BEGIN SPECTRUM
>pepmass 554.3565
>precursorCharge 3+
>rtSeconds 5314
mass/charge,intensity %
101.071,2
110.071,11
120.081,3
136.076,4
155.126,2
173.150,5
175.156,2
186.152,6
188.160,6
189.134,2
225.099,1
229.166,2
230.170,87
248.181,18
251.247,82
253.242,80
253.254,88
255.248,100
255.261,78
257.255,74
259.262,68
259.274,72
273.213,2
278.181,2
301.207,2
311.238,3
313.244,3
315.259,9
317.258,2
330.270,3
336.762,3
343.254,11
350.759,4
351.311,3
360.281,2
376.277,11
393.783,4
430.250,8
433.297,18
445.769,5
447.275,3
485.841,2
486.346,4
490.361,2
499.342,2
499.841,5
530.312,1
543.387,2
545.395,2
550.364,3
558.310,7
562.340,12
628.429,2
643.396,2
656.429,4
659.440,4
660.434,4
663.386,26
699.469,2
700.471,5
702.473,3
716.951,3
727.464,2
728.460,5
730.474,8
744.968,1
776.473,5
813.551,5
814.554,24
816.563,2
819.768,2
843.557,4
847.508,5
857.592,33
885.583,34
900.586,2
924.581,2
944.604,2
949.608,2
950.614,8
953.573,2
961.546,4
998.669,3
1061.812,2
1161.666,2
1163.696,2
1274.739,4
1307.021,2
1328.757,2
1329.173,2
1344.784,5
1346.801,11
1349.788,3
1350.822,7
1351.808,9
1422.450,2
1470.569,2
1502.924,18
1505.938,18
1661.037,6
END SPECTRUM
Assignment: [TMT6plex]-LK[TMT6plex]NAITEGK[TMT6plex]
Reliability: 90%
Mods: a TMT 6/10/11-plex tag on the N-terminus, a TMT 6/10/11-plex tag on K2 and a TMT 6/10/11-plex tag on K9; Calculated monoisotopic mass: 1660.0492 Da; Intensity explained: 24%; Bonds covered: 8 of 8; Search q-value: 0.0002; Order taken from the database: none
Peak labels:
230.170 → whole tag
315.259 → a(1)+
343.254 → b(1)+
350.759 → b(2)++
376.277 → y(1)+
433.297 → y(2)+
499.841 → b(5)++
550.364 → b(6)++
562.340 → y(3)+
643.396 → b(8)++
663.386 → y(4)+
776.473 → y(5)+
814.554 → b(3)+
847.508 → y(6)+
857.592 → a(4)+
885.583 → b(4)+
961.546 → y(7)+
998.669 → b(5)+

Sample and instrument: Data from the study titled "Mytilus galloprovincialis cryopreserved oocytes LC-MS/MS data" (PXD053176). The analysed material came from Mytilus galloprovincialis. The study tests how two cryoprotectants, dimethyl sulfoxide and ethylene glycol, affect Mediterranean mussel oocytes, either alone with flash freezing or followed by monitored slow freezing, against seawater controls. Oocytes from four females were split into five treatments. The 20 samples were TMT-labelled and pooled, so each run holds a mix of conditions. Recorded for this sample: material: oocytes; multiplexed conditions: seawater control, DMSO 1.5 M, ethylene glycol 1.5 M, each cryoprotectant with flash freezing or monitored slow freezing; fraction: 7. Protein digestion was performed with trypsin. Spectra were acquired on LTQ Orbitrap Elite.